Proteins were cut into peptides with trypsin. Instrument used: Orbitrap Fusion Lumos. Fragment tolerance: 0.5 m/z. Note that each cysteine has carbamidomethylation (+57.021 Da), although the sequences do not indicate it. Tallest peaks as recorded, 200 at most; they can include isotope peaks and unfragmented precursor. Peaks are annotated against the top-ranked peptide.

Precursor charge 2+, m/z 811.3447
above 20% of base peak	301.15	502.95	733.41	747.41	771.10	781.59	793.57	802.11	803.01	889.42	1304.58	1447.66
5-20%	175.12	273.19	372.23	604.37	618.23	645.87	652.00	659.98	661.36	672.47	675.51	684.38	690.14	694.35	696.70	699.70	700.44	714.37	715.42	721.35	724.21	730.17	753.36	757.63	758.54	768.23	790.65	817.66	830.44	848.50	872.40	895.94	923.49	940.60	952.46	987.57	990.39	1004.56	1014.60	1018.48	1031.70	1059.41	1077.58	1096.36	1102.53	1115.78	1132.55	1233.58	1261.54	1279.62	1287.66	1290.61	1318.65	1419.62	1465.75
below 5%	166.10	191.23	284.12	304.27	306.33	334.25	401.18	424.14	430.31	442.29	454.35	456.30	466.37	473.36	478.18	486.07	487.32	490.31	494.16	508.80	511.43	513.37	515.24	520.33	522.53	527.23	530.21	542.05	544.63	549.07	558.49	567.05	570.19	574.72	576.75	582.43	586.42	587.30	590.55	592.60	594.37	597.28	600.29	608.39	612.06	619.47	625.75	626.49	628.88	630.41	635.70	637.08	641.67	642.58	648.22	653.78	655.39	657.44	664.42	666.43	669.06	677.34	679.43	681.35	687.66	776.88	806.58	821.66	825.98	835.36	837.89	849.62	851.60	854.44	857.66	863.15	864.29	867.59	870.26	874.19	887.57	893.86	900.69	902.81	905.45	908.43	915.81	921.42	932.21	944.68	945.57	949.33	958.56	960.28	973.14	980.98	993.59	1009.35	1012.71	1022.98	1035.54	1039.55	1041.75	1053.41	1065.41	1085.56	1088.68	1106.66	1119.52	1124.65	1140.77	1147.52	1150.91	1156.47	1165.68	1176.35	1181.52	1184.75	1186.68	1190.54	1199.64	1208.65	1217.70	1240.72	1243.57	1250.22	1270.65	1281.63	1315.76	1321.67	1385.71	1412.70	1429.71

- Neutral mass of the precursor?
  1620.675 Da, where the mass equals 2 times (m/z − 1.00728).

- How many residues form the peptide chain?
  Peptide length = 12 residues.

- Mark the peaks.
  y1 = 175.12, a2 = 273.19, b2 = 301.15, b3 = 372.23, y3 = 490.31, y7^2+ = 502.95, y4-NH3 = 587.30, b5-H2O = 600.29, y4 = 604.37, b5 = 618.23, y10^2+ = 661.36, y5-H2O = 715.42, y11^2+ = 730.17, y5 = 733.41, precursor-H2O^2+ = 802.11, y6-H2O = 830.44, y6 = 848.50, y6 13C = 849.62, b7-NH3 = 872.40, b7 = 889.42, y7-NH3 = 987.57, y7 = 1004.56, b8 = 1018.48, y8-NH3 = 1102.53, y8 = 1119.52, b9 = 1132.55, y9-NH3 = 1233.58, y10-NH3 = 1304.58, b10 = 1318.65, y10 = 1321.67, a11 = 1419.62, b11-H2O = 1429.71, b11 = 1447.66

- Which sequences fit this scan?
  YHAMDRDENWER
Match probability: 99%

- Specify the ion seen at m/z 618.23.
  m/z 618.23: b5, the first 5 residues (YHAMD), charge 1+.

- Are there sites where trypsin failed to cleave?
  1 skipped, after R6.

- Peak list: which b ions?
  b2, b3, b5, b7, b8, b9, b10 and b11.